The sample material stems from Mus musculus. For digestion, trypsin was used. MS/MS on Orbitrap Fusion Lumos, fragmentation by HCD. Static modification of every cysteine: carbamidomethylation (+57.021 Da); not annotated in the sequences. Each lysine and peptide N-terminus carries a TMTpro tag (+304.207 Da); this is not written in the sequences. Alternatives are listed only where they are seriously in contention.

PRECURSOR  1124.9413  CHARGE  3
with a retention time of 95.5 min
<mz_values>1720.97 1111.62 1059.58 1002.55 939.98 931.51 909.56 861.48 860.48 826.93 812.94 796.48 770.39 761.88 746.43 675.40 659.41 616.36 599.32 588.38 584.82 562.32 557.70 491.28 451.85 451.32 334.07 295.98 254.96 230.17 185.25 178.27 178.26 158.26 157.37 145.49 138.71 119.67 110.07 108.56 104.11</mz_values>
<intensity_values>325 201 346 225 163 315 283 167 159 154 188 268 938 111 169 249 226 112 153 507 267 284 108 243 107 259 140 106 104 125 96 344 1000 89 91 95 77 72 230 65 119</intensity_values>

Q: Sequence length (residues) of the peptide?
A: The peptide is 28 residues long.

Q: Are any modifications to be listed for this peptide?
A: Negative.

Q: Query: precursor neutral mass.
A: Result 3371.802 Da; calc: (m/z − 1.00728) × 3.

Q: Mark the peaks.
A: 451.32 = y1 +K | 588.38 = y2 +H | 659.41 = y3 +A | 796.48 = y4 +H | 909.56 = y5 +L | 1111.62 = y7 +SD | 1720.97 = y14 | 491.28 = b2 +AD | 562.32 = b3 +A | 675.40 = b4 +L | 746.43 = b5 +A | 860.48 = b6 +N | 931.51 = b7 +A | 1002.55 = b8 +A | 1059.58 = b9 +G | 770.39 = b13(2+) | 826.93 = b14(2+) +L | 761.88 = b13-17(2+) | 110.07 = immonium H | 861.48 = b6 M+1

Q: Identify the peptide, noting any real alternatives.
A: ADALANAAGHLDDLPGALSALSDLHAHK
Match probability: 99%

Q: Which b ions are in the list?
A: b2, b3, b4, b5, b6, b7, b8, b9, b13 and b14.

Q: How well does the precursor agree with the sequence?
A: -1.8 ppm, based on a calculated m/z of 1124.9434.